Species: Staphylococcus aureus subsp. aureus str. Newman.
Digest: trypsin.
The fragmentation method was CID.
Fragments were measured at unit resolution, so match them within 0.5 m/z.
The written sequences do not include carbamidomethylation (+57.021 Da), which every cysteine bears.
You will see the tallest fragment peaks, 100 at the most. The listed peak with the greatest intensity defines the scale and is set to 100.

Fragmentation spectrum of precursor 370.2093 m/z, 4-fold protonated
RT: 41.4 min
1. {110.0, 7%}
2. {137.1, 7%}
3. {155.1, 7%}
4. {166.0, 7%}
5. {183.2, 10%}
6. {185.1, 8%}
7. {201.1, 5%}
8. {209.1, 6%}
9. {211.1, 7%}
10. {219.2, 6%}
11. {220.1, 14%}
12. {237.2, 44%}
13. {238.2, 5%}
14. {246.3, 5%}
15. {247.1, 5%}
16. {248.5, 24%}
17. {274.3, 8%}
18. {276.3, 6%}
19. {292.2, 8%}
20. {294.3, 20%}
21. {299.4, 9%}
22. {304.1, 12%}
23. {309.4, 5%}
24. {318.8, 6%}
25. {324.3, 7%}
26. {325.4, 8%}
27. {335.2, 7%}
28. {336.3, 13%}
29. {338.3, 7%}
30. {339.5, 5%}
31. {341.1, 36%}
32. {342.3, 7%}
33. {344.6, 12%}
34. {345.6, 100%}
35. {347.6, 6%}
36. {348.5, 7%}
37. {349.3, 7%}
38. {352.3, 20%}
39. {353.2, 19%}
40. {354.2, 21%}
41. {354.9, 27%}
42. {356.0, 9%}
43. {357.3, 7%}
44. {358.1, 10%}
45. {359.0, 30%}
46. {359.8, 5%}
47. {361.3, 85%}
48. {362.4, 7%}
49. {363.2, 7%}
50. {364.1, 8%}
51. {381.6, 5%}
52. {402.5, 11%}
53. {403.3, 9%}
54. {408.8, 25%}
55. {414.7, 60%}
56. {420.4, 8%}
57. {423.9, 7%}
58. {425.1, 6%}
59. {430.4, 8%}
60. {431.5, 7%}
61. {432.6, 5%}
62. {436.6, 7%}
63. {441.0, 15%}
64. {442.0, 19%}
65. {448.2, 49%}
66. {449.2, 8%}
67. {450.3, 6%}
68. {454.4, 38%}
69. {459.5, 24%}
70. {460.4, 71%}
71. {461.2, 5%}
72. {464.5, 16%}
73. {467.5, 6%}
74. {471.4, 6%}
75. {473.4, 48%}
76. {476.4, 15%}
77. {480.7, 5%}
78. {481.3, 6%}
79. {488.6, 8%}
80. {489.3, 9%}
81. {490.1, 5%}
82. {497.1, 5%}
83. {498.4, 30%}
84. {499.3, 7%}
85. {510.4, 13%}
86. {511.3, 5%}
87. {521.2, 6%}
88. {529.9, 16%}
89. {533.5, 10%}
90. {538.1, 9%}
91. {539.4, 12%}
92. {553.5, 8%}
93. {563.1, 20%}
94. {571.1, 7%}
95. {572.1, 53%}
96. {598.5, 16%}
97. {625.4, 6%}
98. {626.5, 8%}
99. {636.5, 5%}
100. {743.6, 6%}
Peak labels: 155.1 [y1], 292.2 [y2], 420.4 [y3], 533.5 [y4], 743.6 [y6], 441.0 [y7++], 498.4 [y8++], 572.1 [y9++], 414.7 [y10+++], 460.4 [y11+++], 237.2 [b2], 336.3 [b3], 598.5 [b5], 473.4 [b8++], 529.9 [b9++], 209.1 [a2], 110.0 [imm H]
Top candidate: VHVFDHPLIQHK[Label:13C(6)15N(2)]
Est. probability: 99%
Could also be: none found
Chemical formula: C63[13C]6H104N18[15N]2O16; Error: -0.0 ppm; Explained intensity: 28%; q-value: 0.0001; Source protein: Uracil phosphoribosyltransferase (upp, A6QIV6); Position in protein: 4-15; Taxon: Staphylococcus aureus